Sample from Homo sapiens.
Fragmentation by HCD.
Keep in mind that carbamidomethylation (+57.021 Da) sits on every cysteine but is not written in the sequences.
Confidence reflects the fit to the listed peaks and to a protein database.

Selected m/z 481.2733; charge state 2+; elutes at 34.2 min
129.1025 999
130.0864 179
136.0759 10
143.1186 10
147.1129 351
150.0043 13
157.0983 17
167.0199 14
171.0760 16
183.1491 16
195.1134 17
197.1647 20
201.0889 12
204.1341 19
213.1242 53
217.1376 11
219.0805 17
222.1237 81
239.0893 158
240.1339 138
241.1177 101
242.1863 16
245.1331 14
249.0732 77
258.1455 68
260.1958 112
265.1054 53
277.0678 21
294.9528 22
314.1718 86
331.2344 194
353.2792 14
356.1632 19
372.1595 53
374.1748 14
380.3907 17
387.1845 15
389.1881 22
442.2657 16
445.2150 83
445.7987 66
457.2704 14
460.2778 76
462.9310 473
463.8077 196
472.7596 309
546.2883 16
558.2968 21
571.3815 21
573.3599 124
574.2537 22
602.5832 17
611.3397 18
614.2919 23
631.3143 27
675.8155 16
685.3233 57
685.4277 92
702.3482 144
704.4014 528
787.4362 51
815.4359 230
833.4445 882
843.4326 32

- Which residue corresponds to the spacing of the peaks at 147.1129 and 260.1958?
  For a gap of 113.0829, the match is leucine or isoleucine (L/I), with residue mass 113.0841.

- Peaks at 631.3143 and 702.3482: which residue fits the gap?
  The spacing of 71.0339 matches alanine (A), whose residue mass is 71.0371.

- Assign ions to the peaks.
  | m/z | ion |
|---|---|
| 147.1129 | y1 |
| 260.1958 | y2 |
| 331.2344 | y3 |
| 460.2778 | y4 |
| 573.3599 | y5 |
| 704.4014 | y6 |
| 833.4445 | y7 |
| 258.1455 | b2 |
| 389.1881 | b3 |
| 631.3143 | b5 |
| 702.3482 | b6 |
| 815.4359 | b7 |
| 129.1025 | y1-H2O |
| 130.0864 | y1-NH3 |
| 242.1863 | y2-H2O |
| 442.2657 | y4-H2O |
| 240.1339 | b2-H2O |
| 241.1177 | b2-NH3 |
| 372.1595 | b3-NH3 |
| 614.2919 | b5-NH3 |
| 685.3233 | b6-NH3 |
| 787.4362 | a7 |
| 472.7596 | p-NH3++ |
| 201.0889 | int(EA) |
| 217.1376 | int(ML-CO) |
| 245.1331 | int(ML) |
| 314.1718 | int(LEA) |
| 356.1632 | int(EML-H2O) |
| 374.1748 | int(EML) |
| 445.2150 | int(MLEA) |

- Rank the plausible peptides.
  KEMLEALK
Certainty: high
Close rivals: -